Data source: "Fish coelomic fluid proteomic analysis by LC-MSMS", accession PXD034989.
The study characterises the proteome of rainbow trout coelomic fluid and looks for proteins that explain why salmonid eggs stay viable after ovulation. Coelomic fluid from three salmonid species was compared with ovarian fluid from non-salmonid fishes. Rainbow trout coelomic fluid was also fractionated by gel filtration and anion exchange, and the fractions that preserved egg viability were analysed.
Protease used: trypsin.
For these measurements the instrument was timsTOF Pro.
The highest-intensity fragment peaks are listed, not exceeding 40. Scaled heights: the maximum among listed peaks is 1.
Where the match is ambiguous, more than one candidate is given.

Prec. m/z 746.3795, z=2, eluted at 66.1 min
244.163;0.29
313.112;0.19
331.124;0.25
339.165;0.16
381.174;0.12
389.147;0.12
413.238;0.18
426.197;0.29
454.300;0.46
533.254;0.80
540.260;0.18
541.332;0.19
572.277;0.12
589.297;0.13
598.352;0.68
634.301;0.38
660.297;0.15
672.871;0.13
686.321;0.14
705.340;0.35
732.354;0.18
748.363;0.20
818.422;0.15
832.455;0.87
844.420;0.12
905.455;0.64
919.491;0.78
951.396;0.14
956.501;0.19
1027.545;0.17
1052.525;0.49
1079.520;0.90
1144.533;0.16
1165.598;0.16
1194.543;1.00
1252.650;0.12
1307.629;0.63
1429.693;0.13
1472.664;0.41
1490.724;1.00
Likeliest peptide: ALLDC(cam)SSFGSPIPK - 99%
Chemical formula: C66H106N16O21S
Monoisotopic mass: 1490.7439 Da
Bond coverage: 9 of 13
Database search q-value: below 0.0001
Neutral mass: 1490.744 Da
Identified fragments:
| m/z | ion |
|---|---|
| 244.163 | y2 |
| 389.147 | internal-LDC(cam) |
| 413.238 | b4 |
| 454.300 | y4 |
| 540.260 | y10^2+ |
| 541.332 | y5 |
| 598.352 | y6 |
| 660.297 | b6 |
| 832.455 | y8 |
| 919.491 | y9 |
| 1079.520 | y10 |
| 1194.543 | y11 |
| 1307.629 | y12 |